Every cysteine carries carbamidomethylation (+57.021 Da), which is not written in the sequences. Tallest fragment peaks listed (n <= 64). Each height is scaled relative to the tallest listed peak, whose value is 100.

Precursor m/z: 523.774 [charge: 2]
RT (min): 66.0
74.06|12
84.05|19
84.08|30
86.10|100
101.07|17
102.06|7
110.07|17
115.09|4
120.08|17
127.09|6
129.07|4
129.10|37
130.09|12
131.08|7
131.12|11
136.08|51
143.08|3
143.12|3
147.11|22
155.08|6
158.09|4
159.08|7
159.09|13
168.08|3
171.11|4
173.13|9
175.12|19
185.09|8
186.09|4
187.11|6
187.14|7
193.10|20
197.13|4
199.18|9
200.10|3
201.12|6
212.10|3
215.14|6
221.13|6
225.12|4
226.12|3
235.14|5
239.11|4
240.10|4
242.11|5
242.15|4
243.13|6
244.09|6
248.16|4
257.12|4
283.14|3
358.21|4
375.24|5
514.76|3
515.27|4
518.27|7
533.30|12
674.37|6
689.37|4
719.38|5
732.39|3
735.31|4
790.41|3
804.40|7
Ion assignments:
175.12 → y1 +R
375.24 → y3 +SL
533.30 → y5 +GT
719.38 → y6 +W
186.09 → b2 +QG
257.12 → b3 +A
358.21 → y3-NH3
168.08 → b2-H2O
239.11 → b3-H2O
240.10 → b3-NH3
101.07 → a1
158.09 → a2
514.76 → precursor-H2O^2
200.10 → int(GAA)
74.06 → imm. T
84.05 → imm. Q-NH3
86.10 → imm. L/I
159.09 → imm. W
Proposed sequence: QGAAWGTSLR
How sure: almost certain
Calculated monoisotopic mass: 1045.5305 Da | Share of listed intensity explained: 37% | Bond coverage: 6 of 9 | Observed mass: 1045.533 Da | Order taken from the database: Q1-G2, G6-T7, S8-L9

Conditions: Organism: Glycine max. Digested with trypsin. Instrument | Q Exactive HF.